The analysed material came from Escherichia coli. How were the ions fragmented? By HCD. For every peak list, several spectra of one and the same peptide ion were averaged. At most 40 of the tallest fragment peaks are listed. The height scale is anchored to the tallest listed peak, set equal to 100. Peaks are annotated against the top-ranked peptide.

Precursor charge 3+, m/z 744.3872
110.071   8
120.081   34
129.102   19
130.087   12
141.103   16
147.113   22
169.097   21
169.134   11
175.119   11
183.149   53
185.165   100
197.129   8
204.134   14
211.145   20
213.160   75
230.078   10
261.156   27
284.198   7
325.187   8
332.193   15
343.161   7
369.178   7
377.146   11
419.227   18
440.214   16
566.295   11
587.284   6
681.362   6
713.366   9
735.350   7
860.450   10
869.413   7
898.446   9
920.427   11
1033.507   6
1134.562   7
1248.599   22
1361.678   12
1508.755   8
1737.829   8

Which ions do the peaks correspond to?
  120.081 imm. F
  169.097 y1
  183.149 internal-PI-CO
  185.165 a2
  211.145 internal-PI
  213.160 b2
  230.078 internal-ND
  261.156 internal-FI
  284.198 b3
  325.187 internal-PIN
  343.161 internal-IND
  377.146 internal-NDF
  440.214 internal-PIND
  587.284 internal-PINDF
  735.350 y7
  869.413 y16^2+
  920.427 y9
  1033.507 y10
  1134.562 y11
  1248.599 y12
  1361.678 y13
  1508.755 y14
  1737.829 y16

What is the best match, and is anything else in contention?
#1 VLAPINDFINTLNAFFSAGGK with a sodium ion in place of a proton (+21.982 Da); the site is not settled - firm, 99%

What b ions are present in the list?
b2 and b3.

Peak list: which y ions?
y1, y7, y9, y10, y11, y12, y13, y14 and y16.

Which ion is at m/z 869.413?
m/z 869.413 is identified as y16^2+, representing the last 16 residues (NDFINTLNAFFSAGGK), charge 2+.

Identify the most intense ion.
m/z 185.165 corresponds to a2, i.e. the first 2 residues (VL), charge 1+, minus CO.